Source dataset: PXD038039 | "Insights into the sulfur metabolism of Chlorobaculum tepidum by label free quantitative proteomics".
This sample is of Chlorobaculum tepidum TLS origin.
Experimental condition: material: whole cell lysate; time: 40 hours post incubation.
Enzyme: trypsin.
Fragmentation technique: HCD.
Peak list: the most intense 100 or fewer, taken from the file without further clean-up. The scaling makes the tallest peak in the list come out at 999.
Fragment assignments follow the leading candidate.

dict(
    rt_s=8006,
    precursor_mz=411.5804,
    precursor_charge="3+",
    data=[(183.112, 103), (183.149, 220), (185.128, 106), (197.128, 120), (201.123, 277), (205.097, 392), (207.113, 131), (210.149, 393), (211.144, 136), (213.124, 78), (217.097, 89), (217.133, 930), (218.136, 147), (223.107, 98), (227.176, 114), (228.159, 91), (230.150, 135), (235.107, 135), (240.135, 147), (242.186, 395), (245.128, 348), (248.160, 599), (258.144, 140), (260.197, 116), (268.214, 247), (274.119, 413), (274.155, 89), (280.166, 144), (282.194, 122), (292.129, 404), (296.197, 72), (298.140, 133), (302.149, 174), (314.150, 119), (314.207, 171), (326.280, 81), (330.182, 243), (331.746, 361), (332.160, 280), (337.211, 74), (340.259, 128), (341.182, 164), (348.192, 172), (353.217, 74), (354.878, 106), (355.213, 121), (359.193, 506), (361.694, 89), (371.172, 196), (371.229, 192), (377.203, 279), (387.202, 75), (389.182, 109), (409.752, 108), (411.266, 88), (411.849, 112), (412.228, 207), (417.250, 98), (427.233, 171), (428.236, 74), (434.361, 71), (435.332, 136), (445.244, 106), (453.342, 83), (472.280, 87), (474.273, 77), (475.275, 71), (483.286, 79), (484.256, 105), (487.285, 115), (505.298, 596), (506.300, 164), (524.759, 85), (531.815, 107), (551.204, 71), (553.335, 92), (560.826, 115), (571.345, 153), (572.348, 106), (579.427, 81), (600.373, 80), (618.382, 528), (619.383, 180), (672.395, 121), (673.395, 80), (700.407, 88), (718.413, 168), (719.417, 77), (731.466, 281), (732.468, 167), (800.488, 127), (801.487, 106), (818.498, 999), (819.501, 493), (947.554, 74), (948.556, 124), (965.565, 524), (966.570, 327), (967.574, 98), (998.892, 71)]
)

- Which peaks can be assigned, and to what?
  y2 = 248.160, y3 = 377.203, y4 = 505.298, y5 = 618.382, y6 = 731.466, y7 = 818.498, y7++ = 409.752, y8 = 965.565, y8++ = 483.286, y9++ = 531.815, y9+++ = 354.878, y2-H2O = 230.150, y3-H2O = 359.193, y4-H2O = 487.285, y5-H2O = 600.373, y7-H2O = 800.488, y8-H2O = 947.554, b5-H2O = 484.256, int(SLL-H2O) = 296.197, int(GPF) = 302.149, int(PFS-H2O) = 314.150, int(SLL) = 314.207, int(FSL-H2O) = 330.182, int(PFS) = 332.160, int(FSL) = 348.192, int(LKE-H2O) = 353.217, int(LKE) = 371.229, int(GPFS) = 389.182, int(PFSL) = 445.244, int(LKET) = 472.280, y9+++ 13C = 355.213, y4 13C = 506.300, y5 13C = 619.383, y6 13C = 732.468, y7-H2O 13C = 801.487, y7 13C = 819.501, y8 13C = 966.570, y8 13C2 = 967.574

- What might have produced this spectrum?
  LGPFSLLKETK, confident, 99%